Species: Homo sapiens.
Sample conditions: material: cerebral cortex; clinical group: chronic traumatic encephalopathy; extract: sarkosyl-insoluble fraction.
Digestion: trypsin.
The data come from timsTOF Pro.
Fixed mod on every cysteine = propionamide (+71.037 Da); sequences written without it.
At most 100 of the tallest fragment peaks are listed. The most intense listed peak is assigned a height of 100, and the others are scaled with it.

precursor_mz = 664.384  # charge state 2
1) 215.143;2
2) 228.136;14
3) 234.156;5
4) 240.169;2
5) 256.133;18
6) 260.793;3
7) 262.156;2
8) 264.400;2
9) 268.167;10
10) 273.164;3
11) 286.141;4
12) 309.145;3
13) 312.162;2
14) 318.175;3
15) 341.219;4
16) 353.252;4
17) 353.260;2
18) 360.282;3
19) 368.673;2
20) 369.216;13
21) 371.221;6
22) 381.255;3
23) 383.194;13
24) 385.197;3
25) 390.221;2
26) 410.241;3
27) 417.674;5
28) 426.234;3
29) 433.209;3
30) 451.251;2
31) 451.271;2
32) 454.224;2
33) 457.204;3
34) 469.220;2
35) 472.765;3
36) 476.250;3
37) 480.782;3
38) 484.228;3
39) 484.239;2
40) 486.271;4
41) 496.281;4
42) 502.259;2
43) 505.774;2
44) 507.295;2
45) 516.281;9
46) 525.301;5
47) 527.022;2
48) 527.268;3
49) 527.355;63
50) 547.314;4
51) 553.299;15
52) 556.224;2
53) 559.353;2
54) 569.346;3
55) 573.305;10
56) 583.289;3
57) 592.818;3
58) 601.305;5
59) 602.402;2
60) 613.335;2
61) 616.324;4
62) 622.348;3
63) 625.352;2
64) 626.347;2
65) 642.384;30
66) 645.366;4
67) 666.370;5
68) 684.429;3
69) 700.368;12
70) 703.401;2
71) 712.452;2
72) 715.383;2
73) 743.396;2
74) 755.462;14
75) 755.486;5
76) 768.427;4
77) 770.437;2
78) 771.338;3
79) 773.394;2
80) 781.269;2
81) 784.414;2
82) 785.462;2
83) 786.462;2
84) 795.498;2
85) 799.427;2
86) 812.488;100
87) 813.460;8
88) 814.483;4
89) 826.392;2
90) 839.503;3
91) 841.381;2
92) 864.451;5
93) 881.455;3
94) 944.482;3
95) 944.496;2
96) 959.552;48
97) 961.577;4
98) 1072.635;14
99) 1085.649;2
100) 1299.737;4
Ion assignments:
527.355 → y5
642.384 → y6 +D
755.462 → y7 +L
812.488 → y8 +G
959.552 → y9 +F
1072.635 → y10 +L
256.133 → b3 +[Formyl]-GAV
369.216 → b4 +L
516.281 → b5 +F
573.305 → b6 +G
625.352 → y6-NH3
228.136 → a3
341.219 → a4
268.167 → internal-PAV
286.141 → internal-GLD
383.194 → internal-GLDP
433.209 → internal-FGLD
Possible identities:
1. [Formyl]-GAVLFGLDPAVIK | probable
Modifications: formylation on the N-terminus
Elemental formula: C63H102N14O17
Calculated monoisotopic mass: 1326.7547 Da
Explained intensity: 58%
Cleavages seen: 6 of 12
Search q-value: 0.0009
Taxon: Homo sapiens
Observed mass: 1326.753 Da